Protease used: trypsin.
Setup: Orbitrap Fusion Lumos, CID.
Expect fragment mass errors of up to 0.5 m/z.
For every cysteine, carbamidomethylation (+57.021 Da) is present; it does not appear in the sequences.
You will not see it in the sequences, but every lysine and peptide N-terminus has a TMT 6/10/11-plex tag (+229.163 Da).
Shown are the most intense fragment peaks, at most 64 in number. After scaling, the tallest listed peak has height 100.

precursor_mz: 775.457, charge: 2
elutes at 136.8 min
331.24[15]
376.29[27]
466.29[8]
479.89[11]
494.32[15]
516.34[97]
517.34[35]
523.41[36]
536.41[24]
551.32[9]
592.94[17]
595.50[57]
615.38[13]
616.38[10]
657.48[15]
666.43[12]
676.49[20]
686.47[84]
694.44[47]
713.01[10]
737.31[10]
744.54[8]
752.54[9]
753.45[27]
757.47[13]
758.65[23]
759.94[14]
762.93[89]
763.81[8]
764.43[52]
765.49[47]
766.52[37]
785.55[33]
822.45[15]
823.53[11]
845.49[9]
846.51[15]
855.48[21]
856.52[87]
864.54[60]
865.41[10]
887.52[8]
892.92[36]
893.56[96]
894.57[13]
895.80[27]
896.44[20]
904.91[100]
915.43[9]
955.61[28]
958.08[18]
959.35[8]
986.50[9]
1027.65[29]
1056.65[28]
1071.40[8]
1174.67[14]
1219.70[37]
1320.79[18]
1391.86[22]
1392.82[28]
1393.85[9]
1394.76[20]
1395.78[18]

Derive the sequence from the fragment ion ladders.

The precursor is at m/z 775.457, its charge is 2+, and its neutral mass is 1548.899 Da.

Stepping through the y ions from the C-terminus, beginning from water plus a proton (19.018):
y1 376.29: +357.27 = K(+229.16)
y2 523.41: +147.12 = F
y3 686.47: +163.06 = Y
y4 785.55: +99.08 = V
y5 856.52: +70.97 = A
y6 955.61: +99.09 = V
y7 1056.65: +101.04 = T
y8 1219.70: +163.05 = Y
Subtract the last y ion from the whole peptide (MH+): 330.21 = T with the terminal +229.16

Start at 1.007 (a proton) and follow the b series from the N-terminus:
b1 331.24: +330.23 = T with the terminal +229.16
b2 494.32: +163.08 = Y
b3 595.50: +101.18 = T
b4 694.44: +98.94 = V
b6 864.54: +170.10 = maybe A + V, or G + L/I; order not shown
b7 1027.65: +163.11 = Y
b8 1174.67: +147.02 = F
(MH+ - H2O) less the final b ion: 357.23 = K(+229.16)

The peptide in the match is TYTVAVYFK, at 1548.896 Da by calculation.

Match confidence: 99%
Peak annotations: 331.24 -> b1, 376.29 -> y1, 466.29 -> a2, 494.32 -> b2, 523.41 -> y2, 595.50 -> b3, 666.43 -> a4, 676.49 -> b4-H2O, 686.47 -> y3, 694.44 -> b4, 785.55 -> y4, 846.51 -> b6-H2O, 856.52 -> y5, 864.54 -> b6, 865.41 -> b6 13C, 955.61 -> y6, 1027.65 -> b7, 1056.65 -> y7, 1174.67 -> b8, 1219.70 -> y8